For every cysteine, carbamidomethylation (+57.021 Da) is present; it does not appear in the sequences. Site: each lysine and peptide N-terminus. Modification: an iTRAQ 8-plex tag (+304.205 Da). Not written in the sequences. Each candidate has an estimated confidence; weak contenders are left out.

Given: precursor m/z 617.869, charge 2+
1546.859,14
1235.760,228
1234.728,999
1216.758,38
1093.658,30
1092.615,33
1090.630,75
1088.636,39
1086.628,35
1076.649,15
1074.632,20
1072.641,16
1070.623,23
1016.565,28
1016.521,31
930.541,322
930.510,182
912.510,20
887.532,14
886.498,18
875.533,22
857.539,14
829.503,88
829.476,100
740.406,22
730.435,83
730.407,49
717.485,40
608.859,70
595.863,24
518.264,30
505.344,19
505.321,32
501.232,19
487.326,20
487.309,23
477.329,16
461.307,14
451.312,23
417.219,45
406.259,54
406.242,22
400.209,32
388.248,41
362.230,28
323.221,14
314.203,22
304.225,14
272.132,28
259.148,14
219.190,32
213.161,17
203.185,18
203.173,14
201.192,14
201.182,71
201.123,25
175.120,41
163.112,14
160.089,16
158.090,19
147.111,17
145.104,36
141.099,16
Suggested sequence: TVIVTGAGGR, probability 50% or TVLVTGAGGR, probability 50%
Precursor neutral mass: 1233.723 Da
Matched peaks (best match): 175.120 (y1), 417.219 (y5), 518.264 (y6), 730.407 (y8), 829.476 (y9), 406.259 (b1), 505.321 (b2), 717.485 (b4), 875.533 (b6), 158.090 (y1-NH3), 272.132 (y3-NH3), 501.232 (y6-NH3), 406.242 (y9-H2O++), 487.326 (b2-H2O), 857.539 (b6-H2O), 477.329 (a2), 608.859 (precursor-H2O++), 1234.728 (precursor)

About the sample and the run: The analysed material came from Arachis hypogaea. The sample: run type: fraction series; material: shell; extract: high-pH reversed-phase peptide fraction; itraq channels: mixed treatment conditions. Protease for the digest: trypsin. Run on TripleTOF 5600.